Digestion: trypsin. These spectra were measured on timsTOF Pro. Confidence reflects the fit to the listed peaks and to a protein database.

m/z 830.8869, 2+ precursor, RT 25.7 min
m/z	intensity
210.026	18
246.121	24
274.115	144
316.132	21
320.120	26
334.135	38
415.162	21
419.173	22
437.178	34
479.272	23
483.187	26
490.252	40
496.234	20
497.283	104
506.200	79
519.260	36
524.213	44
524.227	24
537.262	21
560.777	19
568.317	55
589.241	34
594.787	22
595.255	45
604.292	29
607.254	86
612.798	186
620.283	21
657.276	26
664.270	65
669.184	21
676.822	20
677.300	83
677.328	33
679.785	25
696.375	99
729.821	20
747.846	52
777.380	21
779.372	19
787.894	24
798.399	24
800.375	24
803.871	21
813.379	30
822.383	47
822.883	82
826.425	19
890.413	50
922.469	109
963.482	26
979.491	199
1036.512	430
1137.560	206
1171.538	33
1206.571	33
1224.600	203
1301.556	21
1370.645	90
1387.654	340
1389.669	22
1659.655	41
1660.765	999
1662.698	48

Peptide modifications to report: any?
None to report.

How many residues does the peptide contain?
15 residues.

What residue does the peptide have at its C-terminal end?
Lysine, symbol K.

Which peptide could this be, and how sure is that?
SWYSTGGPEQAHNVK
Certainty: high, 99%
Other contenders: none close

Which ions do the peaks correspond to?
246.121 (a2), 274.115 (b2), 419.173 (b3-H2O), 437.178 (b3), 479.272 (y4-H2O), 490.252 (y9^2+), 497.283 (y4), 506.200 (b4-H2O), 524.213 (b4), 560.777 (y11-NH3^2+), 568.317 (y5), 604.292 (y12-NH3^2+), 607.254 (b5-H2O), 612.798 (y12^2+), 664.270 (b6-H2O), 677.300 (internal PEQAHN), 696.375 (y6), 822.383 (parent-NH3^2+), 822.883 (parent-NH3^2+ 13C), 922.469 (y8), 979.491 (y9), 1036.512 (y10), 1137.560 (y11), 1206.571 (y12-H2O), 1224.600 (y12), 1301.556 (b12), 1370.645 (y13-NH3), 1387.654 (y13), 1660.765 (parent)

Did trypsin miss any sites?
No missed sites.